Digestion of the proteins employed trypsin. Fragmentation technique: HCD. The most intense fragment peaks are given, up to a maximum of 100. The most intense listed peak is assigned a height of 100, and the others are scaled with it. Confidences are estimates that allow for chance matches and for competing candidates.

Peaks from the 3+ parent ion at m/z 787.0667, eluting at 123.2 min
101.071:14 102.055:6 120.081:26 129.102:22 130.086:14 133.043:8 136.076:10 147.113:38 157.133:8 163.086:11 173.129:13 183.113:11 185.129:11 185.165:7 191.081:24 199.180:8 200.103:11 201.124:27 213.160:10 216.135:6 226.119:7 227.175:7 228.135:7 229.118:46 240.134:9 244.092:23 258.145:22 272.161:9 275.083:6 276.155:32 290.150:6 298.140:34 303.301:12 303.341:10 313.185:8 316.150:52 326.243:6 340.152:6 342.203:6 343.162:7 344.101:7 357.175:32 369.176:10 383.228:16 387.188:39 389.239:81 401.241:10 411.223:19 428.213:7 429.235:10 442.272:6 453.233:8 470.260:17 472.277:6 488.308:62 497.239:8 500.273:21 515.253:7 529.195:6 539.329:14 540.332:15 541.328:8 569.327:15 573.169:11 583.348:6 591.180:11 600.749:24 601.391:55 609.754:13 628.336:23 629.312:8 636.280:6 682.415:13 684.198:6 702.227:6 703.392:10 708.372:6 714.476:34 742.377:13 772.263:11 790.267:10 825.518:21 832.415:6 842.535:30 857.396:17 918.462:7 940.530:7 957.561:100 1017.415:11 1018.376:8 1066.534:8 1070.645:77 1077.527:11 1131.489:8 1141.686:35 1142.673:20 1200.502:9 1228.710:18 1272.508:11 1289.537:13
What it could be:
  IDSLAQNDC[+57.0215]NSALDQLLVLEK: very high
Formula: C99H167N27O37S; Theoretical neutral mass: 2358.1737 Da; Bonds covered: 18 of 20; Stretches of unproven order: I1-D2, C9-N10
Assignments: y1 (147.11); y2 (276.16); y3 (389.24); y4 (488.31); y5 (601.39); y6 (714.48); y7 (842.54); y8 (957.56); y9 (1070.65); y10 (1141.69); y11 (1228.71); b2 (229.12); b3 (316.15); b4 (429.24); b5 (500.27); b6 (628.34); b7 (742.38); b8 (857.40); b12 (1289.54); y1-18 (129.10); y1-17 (130.09); y2-18 (258.15); y8-17 (940.53); b3-18 (298.14); b4-18 (411.22); b11-18 (1200.50); b12-17 (1272.51); a2 (201.12); a4 (401.24); a5 (472.28); LA-28 internal (157.13); LA internal (185.13); LV-28 internal (185.17); LL-28 internal (199.18); AQ internal (200.10); LV internal (213.16); LL internal (227.18); DQ internal (244.09); SLA internal (272.16); C[+57.0215]N internal (275.08); LAQ internal (313.19); LLV internal (326.24); VLE internal (342.20); LDQ internal (357.18); DSLA internal (387.19); ALDQ internal (428.21); LDQL internal (470.26); Imm-Q (101.07); Imm-E (102.06); Imm-C(cam) (133.04)